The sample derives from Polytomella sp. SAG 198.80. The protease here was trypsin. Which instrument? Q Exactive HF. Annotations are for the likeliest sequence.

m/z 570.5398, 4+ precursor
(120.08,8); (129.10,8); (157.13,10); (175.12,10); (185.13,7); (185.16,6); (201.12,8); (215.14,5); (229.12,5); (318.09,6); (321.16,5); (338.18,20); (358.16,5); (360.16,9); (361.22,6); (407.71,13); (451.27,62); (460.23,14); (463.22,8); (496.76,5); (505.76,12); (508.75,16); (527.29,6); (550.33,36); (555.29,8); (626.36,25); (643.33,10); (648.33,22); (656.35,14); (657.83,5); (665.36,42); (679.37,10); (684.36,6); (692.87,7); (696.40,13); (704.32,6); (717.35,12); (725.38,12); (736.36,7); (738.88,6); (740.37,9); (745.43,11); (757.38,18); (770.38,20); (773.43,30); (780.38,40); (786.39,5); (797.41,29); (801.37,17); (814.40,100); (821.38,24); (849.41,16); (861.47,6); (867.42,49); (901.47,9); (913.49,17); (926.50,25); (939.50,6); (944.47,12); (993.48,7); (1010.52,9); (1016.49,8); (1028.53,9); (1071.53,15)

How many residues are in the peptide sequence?
Residue count: 20.

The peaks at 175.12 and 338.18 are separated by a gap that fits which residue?
Spacing 163.06 -> tyrosine (Y), residue mass 163.06.

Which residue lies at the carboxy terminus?
Arginine, symbol R.

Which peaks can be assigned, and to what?
m/z 175.12: y1
m/z 215.14: a2
m/z 318.09: internal-SDD
m/z 321.16: y2-NH3
m/z 338.18: y2
m/z 451.27: y3
m/z 505.76: b9-H2O++
m/z 550.33: y4
m/z 555.29: b10-H2O++
m/z 648.33: y5-NH3
m/z 665.36: y5
m/z 725.38: b6-H2O
m/z 740.37: y13++
m/z 780.38: y6
m/z 849.41: y7-H2O
m/z 867.42: y7
m/z 913.49: b8
m/z 1010.52: b9-H2O
m/z 1028.53: b9

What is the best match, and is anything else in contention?
1. ELKDKEGLDVEGVSDDVIYR	99%